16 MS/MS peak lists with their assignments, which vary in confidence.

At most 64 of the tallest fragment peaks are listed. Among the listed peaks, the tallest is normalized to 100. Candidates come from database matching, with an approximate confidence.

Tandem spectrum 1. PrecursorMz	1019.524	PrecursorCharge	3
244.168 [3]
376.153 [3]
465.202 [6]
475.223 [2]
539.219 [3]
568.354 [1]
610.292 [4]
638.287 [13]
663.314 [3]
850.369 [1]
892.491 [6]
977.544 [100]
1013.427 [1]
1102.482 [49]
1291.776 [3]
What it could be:
#1 (ac)-HTFYNELRVAPEEHPVLLTEAPLNPK | 60%
Annotation: y(18) 2+ 977.544; y(16) 2+ 892.491; y(12) 1291.776; y(2) 244.168; y(5) 568.354

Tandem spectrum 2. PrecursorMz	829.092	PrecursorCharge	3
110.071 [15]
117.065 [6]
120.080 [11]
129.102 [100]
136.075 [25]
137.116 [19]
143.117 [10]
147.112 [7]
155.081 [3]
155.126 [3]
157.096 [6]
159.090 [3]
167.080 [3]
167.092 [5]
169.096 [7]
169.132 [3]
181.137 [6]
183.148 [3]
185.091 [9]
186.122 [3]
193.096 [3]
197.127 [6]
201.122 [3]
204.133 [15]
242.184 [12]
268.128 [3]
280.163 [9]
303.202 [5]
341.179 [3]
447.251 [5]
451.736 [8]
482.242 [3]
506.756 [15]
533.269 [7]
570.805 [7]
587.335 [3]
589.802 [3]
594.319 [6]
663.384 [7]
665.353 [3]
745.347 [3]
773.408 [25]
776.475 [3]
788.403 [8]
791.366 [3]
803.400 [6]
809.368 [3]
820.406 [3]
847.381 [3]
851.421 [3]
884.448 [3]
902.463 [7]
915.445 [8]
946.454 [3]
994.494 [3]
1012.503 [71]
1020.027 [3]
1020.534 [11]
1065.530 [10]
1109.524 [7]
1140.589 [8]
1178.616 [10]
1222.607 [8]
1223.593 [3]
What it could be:
#1 (ac)-M(ox)EKGEHSIVYLKPSYAFGSVGK | 90%
Annotation: y(1)-H2O 129.102; y(10) 1012.503; immonium Y 136.075; y(10) 2+ 506.756; y(2) 204.133; immonium H 110.071; immonium F 120.080; y(11) 1140.589; y(9) 915.445; y(1) 147.112; y(11) 2+ 570.805; y(6) 594.319; y(5) 447.251; y(3) 303.202; b(16) 2+ 946.454; y(19) 2+ 1020.027; y(2)-H2O 186.122; b(14)-H2O 2+ 820.406; y(10)-H2O 994.494; y(7) 665.353

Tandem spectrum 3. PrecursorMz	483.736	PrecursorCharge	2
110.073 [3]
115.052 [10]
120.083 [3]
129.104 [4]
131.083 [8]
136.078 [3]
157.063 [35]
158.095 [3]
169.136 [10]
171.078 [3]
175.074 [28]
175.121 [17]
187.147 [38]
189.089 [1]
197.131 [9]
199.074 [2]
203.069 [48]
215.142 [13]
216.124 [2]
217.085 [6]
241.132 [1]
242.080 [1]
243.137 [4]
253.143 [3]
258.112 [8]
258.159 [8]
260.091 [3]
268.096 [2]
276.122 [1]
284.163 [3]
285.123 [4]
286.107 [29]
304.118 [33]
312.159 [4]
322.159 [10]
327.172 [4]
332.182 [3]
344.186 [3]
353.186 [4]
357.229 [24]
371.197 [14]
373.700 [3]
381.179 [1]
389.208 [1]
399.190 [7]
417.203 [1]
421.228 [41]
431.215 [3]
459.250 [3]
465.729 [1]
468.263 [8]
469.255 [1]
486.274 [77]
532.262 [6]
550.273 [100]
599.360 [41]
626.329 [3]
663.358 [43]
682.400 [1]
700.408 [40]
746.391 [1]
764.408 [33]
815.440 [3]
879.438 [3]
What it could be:
#1 SDTLEVM(ox)R | 99%
Annotation: y(4) 550.273; y(4)-CH4SO 486.274; b(2) 203.069; y(5) 663.358; y(5)-CH4SO 599.360; y(3) 421.228; y(6)-CH4SO 700.408; internal TL-CO 187.147; y(6) 764.408; b(3) 304.118; b(3)-H2O 286.107; a(2) 175.074; y(3)-CH4SO 357.229; y(1) 175.121; internal TL 215.142; y(2) 322.159; internal TL-H2O 197.131; y(2)-CH4SO 258.159; b(4)-H2O 399.190; y(4)-H2O 532.262; internal DT 217.085; internal LE 243.137; y(7) 879.438; y(7)-H2O 2+ 431.215; y(5) 2+ 332.182; y(7)-CH4SO 815.440; internal TLE 344.186; y(1)-NH3 158.095; y(6)-H2O 2+ 373.700; internal DT-H2O 199.074; internal DT-CO 189.089; b(4) 417.203; a(4) 389.208; a(3) 276.122; y(6)-H2O 746.391

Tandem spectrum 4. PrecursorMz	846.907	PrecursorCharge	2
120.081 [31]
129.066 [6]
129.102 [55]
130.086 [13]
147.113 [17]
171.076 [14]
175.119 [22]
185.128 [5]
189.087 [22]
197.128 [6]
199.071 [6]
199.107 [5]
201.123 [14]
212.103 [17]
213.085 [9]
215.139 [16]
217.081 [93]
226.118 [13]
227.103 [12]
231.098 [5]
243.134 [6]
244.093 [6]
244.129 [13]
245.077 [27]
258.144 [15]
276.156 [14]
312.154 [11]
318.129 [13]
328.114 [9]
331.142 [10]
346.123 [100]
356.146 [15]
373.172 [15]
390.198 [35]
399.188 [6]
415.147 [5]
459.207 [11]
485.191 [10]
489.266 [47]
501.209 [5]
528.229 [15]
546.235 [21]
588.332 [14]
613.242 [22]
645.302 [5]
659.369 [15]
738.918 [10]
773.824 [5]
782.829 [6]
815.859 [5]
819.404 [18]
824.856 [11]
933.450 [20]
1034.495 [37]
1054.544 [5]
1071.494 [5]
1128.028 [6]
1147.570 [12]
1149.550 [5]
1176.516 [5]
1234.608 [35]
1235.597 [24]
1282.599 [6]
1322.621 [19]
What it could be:
#1 TDELSLTNC(cam)AVVNEK | 99%
Annotation: b(3) 346.123; b(2) 217.081; y(1)-H2O 129.102; y(4) 489.266; y(9) 1034.495; y(3) 390.198; y(11) 1234.608; internal DE 245.077; a(2) 189.087; b(5) 546.235; y(8) 933.450; y(7) 819.404; y(1) 147.113; internal LT 215.139; y(2)-H2O 258.144; y(3)-NH3 373.172; b(5)-H2O 528.229; y(6) 659.369; y(5) 588.332; internal LS 201.123; y(2) 276.156; y(1)-NH3 130.086; a(3) 318.129; y(10) 1147.570; b(4) 459.207; internal C(cam)AV 331.142; b(3)-H2O 328.114; b(2)-H2O 199.071; internal EL 243.134; internal NE 244.093; internal LT-H2O 197.128

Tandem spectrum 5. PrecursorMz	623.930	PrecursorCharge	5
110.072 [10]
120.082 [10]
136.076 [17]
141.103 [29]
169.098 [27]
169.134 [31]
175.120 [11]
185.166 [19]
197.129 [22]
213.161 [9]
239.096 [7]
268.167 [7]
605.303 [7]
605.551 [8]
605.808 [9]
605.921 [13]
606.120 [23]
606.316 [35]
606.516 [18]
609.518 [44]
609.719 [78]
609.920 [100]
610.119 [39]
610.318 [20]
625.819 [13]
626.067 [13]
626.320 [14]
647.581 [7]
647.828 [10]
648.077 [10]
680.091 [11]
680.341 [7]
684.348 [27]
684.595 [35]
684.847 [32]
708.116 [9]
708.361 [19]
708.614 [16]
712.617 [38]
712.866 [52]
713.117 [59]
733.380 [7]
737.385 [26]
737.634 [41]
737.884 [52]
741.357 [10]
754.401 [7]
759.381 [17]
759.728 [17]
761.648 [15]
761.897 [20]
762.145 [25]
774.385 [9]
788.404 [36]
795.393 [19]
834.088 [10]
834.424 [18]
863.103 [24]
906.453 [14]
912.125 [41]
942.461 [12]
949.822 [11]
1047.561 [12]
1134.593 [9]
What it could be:
#1 APVIFSHSSAYSVC(cam)ASRRNVPDDVLRLV | 60%
Annotation: y(27) 5+ isotope 609.920; y(27) 5+ 609.719; y(27) 5+ 2nd isotope 610.119; a(2) 141.103; b(2) 169.098; y(27) 5+ 3rd isotope 610.318; y(22) 3+ 834.424; immonium Y 136.076; y(20) 3+ 759.728; immonium F 120.082; immonium H 110.072; y(2)-H2O 213.161; b(3) 268.167

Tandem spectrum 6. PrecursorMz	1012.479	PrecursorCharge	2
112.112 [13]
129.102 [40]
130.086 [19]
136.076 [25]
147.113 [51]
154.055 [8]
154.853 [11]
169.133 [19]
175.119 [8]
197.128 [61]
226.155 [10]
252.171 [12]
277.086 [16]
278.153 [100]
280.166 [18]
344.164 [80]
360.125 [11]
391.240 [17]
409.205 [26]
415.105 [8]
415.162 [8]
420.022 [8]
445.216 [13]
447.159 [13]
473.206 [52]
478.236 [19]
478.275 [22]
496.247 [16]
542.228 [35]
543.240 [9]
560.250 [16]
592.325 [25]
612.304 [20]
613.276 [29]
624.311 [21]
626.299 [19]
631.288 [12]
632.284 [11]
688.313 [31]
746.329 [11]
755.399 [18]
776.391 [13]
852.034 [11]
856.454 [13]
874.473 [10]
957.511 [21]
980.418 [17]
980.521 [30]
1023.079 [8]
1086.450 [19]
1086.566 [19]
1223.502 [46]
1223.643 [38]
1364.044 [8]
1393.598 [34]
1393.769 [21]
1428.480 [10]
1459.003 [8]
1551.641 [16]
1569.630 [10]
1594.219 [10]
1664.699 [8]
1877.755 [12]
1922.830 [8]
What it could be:
#1 (ac)-IGMESAGIHETTYNSIMK | 90%
Annotation: y(2) 278.153; b(3) 344.164; b(4) 473.206; y(1) 147.113; y(1)-H2O 129.102; b(5)-H2O 542.228; immonium Y 136.076; y(1)-NH3 130.086; y(3) 391.240

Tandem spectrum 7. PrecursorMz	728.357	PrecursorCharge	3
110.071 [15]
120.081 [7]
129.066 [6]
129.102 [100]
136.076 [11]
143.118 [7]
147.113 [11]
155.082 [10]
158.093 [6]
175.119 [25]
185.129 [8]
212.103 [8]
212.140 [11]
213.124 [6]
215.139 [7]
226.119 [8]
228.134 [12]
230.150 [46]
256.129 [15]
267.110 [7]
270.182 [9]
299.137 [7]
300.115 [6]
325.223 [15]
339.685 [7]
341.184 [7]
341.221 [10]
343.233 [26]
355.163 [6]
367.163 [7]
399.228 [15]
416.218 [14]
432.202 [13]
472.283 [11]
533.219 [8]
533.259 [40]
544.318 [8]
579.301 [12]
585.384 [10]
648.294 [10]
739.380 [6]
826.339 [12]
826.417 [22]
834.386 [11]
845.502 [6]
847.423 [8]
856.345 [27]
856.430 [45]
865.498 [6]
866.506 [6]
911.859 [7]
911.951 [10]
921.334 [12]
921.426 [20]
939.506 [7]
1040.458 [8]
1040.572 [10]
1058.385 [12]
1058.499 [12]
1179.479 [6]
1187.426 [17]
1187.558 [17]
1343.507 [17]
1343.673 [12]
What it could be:
#1 TKIEPGTLGVEHSWDTPC(cam)R | 90%
Annotation: b(2) 230.150; b(3) 343.233; y(1) 175.119; b(3)-H2O 325.223; internal PGT 256.129; immonium H 110.071; y(3) 432.202; b(2)-H2O 212.140; internal LGV 270.182; y(1)-NH3 158.093; b(2)-NH3 213.124

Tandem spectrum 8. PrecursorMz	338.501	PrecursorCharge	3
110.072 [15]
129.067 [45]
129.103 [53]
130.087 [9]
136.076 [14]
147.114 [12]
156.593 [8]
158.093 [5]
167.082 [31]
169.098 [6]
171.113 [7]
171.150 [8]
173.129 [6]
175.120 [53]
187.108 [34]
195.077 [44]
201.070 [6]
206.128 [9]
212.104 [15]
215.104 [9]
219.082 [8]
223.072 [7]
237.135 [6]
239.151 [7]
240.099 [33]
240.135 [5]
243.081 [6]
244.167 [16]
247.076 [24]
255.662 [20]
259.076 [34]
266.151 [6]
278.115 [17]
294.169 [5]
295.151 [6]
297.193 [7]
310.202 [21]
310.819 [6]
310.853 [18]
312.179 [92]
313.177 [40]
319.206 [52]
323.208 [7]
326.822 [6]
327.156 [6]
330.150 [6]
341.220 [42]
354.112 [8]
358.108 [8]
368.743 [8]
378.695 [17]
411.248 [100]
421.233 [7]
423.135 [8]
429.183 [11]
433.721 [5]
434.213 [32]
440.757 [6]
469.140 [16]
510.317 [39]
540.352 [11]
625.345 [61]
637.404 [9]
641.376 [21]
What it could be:
#1 EQMDVVHR | 99%
Annotation: y(3) 411.248; y(2) 312.179; y(5) 625.345; y(1) 175.120; y(5) 2+ 313.177; y(4) 510.317; internal DV-CO 187.108; b(2)-H2O 240.099; y(7)-NH3 2+ 434.213; internal MD 247.076; y(4) 2+ 255.662; y(6) 2+ 378.695; immonium H 110.072; internal DV 215.104; y(3) 2+ 206.128; internal MD-CO 219.082; y(2) 2+ 156.593; y(2)-NH3 295.151; internal VH 237.135; y(2)-H2O 294.169; y(1)-NH3 158.093; y(7)-H2O 2+ 433.721

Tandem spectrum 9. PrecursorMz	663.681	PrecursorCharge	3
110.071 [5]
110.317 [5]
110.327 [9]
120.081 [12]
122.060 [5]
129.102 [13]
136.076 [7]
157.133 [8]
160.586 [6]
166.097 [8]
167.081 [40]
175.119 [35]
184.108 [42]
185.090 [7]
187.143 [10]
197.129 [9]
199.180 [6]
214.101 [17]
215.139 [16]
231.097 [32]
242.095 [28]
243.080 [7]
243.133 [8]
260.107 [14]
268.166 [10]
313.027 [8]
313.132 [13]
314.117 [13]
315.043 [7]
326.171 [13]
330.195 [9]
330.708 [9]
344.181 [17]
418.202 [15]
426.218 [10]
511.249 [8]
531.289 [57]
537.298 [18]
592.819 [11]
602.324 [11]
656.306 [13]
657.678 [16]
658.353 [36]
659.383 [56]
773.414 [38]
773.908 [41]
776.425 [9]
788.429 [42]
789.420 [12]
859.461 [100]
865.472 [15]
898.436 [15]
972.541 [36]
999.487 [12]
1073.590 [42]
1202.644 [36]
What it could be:
#1 QMALTELETLAEKLNER | 99%
Annotation: y(7) 859.461; y(4) 531.289; y(5) 659.383; y(9) 1073.590; y(6) 788.429; y(13) 2+ 773.414; y(11) 2+ 658.353; y(10) 1202.644; y(8) 972.541; y(1) 175.119; internal TE 231.097; b(2)-H2O 242.095; y(9) 2+ 537.298; internal LTE 344.181; internal LT 215.139; parent-H2O 3+ 657.678; y(3) 418.202; y(15) 2+ 865.472; b(8)-H2O 898.436; b(2) 260.107; b(6)-H2O 656.306; b(3)-H2O 313.132; internal LTE-H2O 326.171; b(3)-NH3 314.117; b(9)-H2O 999.487; y(10)-H2O 2+ 592.819; internal LT-CO 187.143; b(4)-H2O 426.218; internal LT-H2O 197.129; y(5) 2+ 330.195; internal EL 243.133; b(2)-NH3 243.080

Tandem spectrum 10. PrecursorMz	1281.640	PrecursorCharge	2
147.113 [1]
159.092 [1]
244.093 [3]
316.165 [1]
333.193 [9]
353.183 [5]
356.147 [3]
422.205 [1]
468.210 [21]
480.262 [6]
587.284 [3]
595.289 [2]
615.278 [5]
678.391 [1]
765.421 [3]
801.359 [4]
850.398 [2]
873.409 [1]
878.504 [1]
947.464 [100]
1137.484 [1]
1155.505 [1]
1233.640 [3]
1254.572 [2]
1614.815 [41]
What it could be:
#1 (ac)-VSYKGENKAFYPEEISSMVLTK | 90%
Annotation: y(14) 1614.815; internal PEE 356.147; y(11) 1233.640; y(7) 765.421; y(6) 678.391; y(1) 147.113; y(8) 878.504

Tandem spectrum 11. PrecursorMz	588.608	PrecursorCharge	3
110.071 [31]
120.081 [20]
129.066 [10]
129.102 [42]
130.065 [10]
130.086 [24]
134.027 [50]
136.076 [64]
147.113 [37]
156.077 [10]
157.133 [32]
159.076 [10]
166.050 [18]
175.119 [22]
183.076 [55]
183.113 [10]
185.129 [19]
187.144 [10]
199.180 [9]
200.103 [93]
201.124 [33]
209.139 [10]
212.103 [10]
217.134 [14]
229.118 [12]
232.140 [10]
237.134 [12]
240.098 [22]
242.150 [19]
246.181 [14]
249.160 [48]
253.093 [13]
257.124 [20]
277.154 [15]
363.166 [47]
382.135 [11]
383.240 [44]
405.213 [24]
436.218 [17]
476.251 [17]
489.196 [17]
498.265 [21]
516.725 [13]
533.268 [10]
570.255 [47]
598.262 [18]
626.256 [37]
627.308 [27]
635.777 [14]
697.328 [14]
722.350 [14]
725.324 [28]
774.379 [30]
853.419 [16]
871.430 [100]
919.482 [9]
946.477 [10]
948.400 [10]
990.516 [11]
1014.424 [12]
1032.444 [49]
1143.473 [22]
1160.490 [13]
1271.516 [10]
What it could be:
#1 AQYLQQ(deam)C(cam)PFEDHVK | 95%
#2 AQYLQ(deam)QC(cam)PFEDHVK | 5%
Localization is not certain.
Annotation (first sequence): y(7) 871.430; b(2) 200.103; immonium Y 136.076; b(2)-NH3 183.076; internal YL-CO 249.160; b(3) 363.166; y(3) 383.240; y(1)-H2O 129.102; y(1) 147.113; internal PFEDH 626.256; immonium H 110.071; y(6) 774.379; internal PFEDHV 725.324; y(5) 627.308; internal QYL 405.213; y(1)-NH3 130.086; y(9)-NH3 1143.473; y(4) 498.265; immonium F 120.081; internal LQ 242.150; y(7) 2+ 436.218; internal PFED 489.196; b(4) 476.251; y(7)-H2O 853.419; internal YL 277.154; y(2) 246.181; y(10)-H2O 2+ 635.777; internal DH 253.093; internal HV 237.134; internal EDH 382.135; internal HV-CO 209.139; internal QYLQ 533.268

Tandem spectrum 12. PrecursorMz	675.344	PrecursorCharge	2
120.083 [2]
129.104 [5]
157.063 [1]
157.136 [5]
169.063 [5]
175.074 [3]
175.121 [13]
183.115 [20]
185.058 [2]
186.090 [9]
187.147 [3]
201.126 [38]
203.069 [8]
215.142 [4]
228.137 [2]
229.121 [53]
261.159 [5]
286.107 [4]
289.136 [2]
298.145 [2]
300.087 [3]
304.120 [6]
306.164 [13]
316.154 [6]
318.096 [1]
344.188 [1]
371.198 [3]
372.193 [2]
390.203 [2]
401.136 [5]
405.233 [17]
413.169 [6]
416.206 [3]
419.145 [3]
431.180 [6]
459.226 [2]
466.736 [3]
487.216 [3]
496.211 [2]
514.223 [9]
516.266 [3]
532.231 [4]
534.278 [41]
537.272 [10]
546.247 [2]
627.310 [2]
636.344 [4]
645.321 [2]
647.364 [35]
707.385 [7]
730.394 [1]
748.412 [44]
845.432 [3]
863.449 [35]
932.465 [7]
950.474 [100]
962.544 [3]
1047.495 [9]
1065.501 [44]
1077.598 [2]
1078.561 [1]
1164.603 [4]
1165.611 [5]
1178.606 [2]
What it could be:
#1 (carb)-KLDSDTLEVMR | 95%
Annotation: y(8) 950.474; internal LD 229.121; y(9) 1065.501; y(6) 748.412; y(4) 534.278; internal LD-CO 201.126; y(7) 863.449; y(5) 647.364; y(3) 405.233; y(2) 306.164; y(1) 175.121; y(9)-H2O 1047.495; internal DS 203.069; y(8)-H2O 932.465; internal SDT 304.120; internal LDSD 431.180; internal LDS 316.154; internal SDT-H2O 286.107; internal TL 215.142; y(4)-H2O 516.266; internal DSD-H2O 300.087; y(7)-H2O 845.432; internal DSDT 419.145; internal TL-CO 187.147; internal DS-CO 175.074; y(8)-H2O 2+ 466.736; internal LDS-H2O 298.145; y(2)-NH3 289.136; internal DS-H2O 185.058; internal DSD 318.096; internal TLE 344.188

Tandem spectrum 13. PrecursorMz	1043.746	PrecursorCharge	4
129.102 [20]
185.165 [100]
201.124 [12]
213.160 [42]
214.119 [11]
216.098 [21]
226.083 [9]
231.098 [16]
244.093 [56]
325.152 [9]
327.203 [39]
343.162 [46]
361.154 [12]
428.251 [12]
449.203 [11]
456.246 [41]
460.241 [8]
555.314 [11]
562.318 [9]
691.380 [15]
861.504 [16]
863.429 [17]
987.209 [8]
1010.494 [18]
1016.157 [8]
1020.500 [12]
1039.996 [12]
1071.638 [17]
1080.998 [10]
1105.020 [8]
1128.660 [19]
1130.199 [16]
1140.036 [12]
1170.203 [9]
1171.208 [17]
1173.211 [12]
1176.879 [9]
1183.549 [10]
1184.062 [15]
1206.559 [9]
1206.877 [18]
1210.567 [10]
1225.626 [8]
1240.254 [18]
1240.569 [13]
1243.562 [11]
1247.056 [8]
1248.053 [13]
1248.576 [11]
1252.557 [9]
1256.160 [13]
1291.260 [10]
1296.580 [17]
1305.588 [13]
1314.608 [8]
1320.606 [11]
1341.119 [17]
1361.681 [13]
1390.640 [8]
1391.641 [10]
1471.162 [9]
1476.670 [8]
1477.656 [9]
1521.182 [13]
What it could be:
#1 LVNEVTEFAKTC(cam)VADESAENC(cam)DKSLHTLFGDKLC(cam)TVA | 90%
Annotation: a(2) 185.165; internal NE 244.093; internal VNE 343.162; b(2) 213.160; b(4) 456.246; b(3) 327.203; internal NE-CO 216.098; y(9) 1010.494; y(8) 863.429; y(23)-H2O 2+ 1296.580; y(24) 2+ 1341.119; internal TE 231.098; y(6) 691.380; y(27) 2+ 1521.182; y(23) 2+ 1305.588; y(12) 1361.681; y(20) 2+ 1140.036; internal VT 201.124; y(18) 2+ 1039.996; a(4) 428.251; internal TC(cam)V 361.154; b(5) 555.314; internal VN 214.119; y(35) 3+ 1320.606; internal TEFA 449.203; y(21) 2+ 1183.549; internal NE-H2O 226.083; internal VNE-H2O 325.152; y(32) 3+ 1206.559; y(25) 2+ 1390.640

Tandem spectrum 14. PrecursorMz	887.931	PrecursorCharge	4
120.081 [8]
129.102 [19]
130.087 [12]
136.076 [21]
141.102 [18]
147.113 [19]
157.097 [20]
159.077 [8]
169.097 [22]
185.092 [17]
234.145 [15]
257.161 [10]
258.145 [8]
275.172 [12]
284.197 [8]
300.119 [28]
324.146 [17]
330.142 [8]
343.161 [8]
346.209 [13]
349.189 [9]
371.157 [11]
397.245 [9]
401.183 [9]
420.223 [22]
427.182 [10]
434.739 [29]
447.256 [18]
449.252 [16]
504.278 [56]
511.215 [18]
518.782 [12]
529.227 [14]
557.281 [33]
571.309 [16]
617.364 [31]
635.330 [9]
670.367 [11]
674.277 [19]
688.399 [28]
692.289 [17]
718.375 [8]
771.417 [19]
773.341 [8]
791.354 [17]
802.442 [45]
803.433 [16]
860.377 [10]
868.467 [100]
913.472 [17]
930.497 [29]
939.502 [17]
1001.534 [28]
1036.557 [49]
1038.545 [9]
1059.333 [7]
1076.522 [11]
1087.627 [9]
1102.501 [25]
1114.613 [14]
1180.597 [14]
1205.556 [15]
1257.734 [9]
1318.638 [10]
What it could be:
#1 (ac)-QAEEAELTVEAGHTATLRC(cam)SATGSPAPTIHWSK | 90%
Annotation: y(7) 868.467; y(9) 1036.557; y(4) 557.281; y(7) 2+ 434.739; y(3) 420.223; y(1)-H2O 129.102; y(1) 147.113; y(6) 771.417; y(8) 939.502; internal PTIH 449.252; y(2) 234.145; y(11) 1180.597; y(9) 2+ 518.782; y(1)-NH3 130.087; b(3) 371.157; y(5) 670.367; internal PTIHW 635.330; a(3) 343.161

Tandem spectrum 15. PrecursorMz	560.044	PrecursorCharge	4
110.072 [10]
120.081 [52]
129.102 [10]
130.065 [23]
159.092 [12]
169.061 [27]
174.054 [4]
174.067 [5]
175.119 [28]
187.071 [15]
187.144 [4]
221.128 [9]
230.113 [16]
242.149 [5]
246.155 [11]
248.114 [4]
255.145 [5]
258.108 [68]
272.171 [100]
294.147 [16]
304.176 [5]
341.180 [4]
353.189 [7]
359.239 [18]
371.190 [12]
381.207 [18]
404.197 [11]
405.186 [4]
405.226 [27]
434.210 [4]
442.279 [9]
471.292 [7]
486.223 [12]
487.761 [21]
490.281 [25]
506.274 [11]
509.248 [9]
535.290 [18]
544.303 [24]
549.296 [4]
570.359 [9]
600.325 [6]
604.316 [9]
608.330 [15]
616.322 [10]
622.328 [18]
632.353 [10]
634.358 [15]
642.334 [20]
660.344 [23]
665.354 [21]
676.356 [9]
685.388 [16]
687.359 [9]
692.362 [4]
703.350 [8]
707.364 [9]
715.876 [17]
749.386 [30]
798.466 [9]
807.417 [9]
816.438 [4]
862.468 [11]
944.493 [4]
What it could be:
#1 RFTPGTFTNQIQAAFREPR | 99%
Annotation: y(2) 272.171; immonium F 120.081; y(1) 175.119; b(3) 405.226; y(9) 2+ 544.303; b(6) 660.344; y(8) 2+ 487.761; y(11) 2+ 665.354; b(6)-H2O 642.334; y(12) 2+ 715.876; y(10) 2+ 608.330; a(6) 632.353; b(7) 807.417; y(5)-NH3 687.359; y(12)-NH3 2+ 707.364; b(2) 304.176; internal QI 242.149; y(2)-NH3 255.145

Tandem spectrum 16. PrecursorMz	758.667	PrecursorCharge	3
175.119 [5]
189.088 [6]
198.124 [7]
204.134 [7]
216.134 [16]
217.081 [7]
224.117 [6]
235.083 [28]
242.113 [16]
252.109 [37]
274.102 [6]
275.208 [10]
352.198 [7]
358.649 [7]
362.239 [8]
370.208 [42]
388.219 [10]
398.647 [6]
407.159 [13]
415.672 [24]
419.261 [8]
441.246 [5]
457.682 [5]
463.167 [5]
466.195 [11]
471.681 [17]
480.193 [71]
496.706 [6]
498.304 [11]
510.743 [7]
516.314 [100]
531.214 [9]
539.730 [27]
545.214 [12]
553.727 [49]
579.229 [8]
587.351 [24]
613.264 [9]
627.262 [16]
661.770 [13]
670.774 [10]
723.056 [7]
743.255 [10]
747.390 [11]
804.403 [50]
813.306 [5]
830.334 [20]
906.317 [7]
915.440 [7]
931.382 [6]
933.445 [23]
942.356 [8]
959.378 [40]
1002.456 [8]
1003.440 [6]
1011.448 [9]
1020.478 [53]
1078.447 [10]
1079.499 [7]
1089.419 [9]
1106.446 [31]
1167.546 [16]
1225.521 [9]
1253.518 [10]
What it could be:
#1 NHC(cam)RFDEFFSEGC(cam)APGSKK at M+1 | 90%
Annotation: y(5) 516.314; b(7) 2+ 480.193; y(10) 1020.478; y(8) 804.403; b(8) 2+ 553.727; internal PGSK 370.208; b(7) 959.378; b(2) 252.109; b(8) 1106.446; b(2)-NH3 235.083; y(6) 587.351; b(6) 2+ 415.672; y(9) 933.445; b(6) 830.334; b(7)-NH3 2+ 471.681; y(11) 1167.546; internal PGS 242.113; b(9) 2+ 627.262; internal SK 216.134; b(6)-NH3 2+ 407.159; b(10)-H2O 2+ 661.770; b(8)-NH3 2+ 545.214; y(5)-H2O 498.304; y(2) 275.208; a(8) 1078.447; b(9) 1253.518; b(10) 2+ 670.774; b(8)-NH3 1089.419; y(17) 2+ 1011.448; a(9) 1225.521; y(4) 419.261; b(7)-NH3 942.356; y(3) 362.239; internal SE 217.081; y(9)-H2O 915.440; internal SK-H2O 198.124; y(10) 2+ 510.743; internal SE-CO 189.088; a(2) 224.117; a(7) 931.382; internal SEG 274.102; b(6)-NH3 813.306

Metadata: Organism: Homo sapiens. Spectra were acquired by HCD fragmentation.